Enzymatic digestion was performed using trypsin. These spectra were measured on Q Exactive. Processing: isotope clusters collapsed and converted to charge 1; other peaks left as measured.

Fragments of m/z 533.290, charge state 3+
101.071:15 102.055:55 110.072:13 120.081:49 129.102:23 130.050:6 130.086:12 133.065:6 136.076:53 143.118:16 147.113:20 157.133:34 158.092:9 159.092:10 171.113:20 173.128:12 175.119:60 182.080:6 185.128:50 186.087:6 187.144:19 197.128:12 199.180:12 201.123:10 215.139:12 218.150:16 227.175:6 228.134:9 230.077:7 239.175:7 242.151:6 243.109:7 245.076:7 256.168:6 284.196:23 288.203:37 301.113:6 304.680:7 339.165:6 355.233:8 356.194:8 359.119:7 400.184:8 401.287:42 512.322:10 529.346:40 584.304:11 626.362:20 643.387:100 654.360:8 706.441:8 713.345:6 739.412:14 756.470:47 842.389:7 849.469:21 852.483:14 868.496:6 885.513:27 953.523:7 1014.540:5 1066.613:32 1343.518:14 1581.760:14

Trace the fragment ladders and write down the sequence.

The uncharged mass of the precursor at m/z 533.290 (3+) is 1596.848 Da.

y ladder as read from the C-terminus, with water plus a proton (19.018) as the base:
y1 175.119: +156.101 = R
y2 288.203: +113.084 = L/I
y3 401.287: +113.084 = L/I
y4 529.346: +128.059 = Q
y5 643.387: +114.041 = N
y6 756.470: +113.083 = L/I
y7 885.513: +129.043 = E
Mass difference, last y ion to MH+: 712.34 = residues not identified by this step

b ions: N-terminus first, starting mass one proton (1.007):
b2 185.128: +184.121 = a gap, perhaps A + L/I
b3 284.196: +99.068 = V
b4 355.233: +71.037 = A
b6 584.304: +229.071 = a gap, perhaps D + N
b7 713.345: +129.041 = E
b8 842.389: +129.044 = E

So far the sequence reads [gap 184.121]VA[gap 229.071]EELNQLLR, with masses in place of the unread parts. L = Leu or Ile.

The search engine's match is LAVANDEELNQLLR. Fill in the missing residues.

LA weighs 184.121, for the gap of 184.121.
ND weighs 229.070, for the gap of 229.071.
Calculated mass 1596.847 Da; observed 1596.848 Da.

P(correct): 0.99
Matched peaks:
imm(Q) 101.071
imm(E) 102.055
int AV-28 143.118
a2 157.133
y1-17 158.092
int AV 171.113
y1 175.119
b2 185.128
int AN 186.087
int LL-28 199.180
int LL 227.175
int LN 228.134
int ND 230.077
int QL 242.151
int NQ 243.109
int DE 245.076
b3 284.196
y2 288.203
int AND 301.113
b4 355.233
int LNQ 356.194
int NDE 359.119
int VAND 400.184
y3 401.287
y4-17 512.322
y4 529.346
b6 584.304
y5-17 626.362
y5 643.387
b7 713.345
y6 756.470
b8 842.389
y7 885.513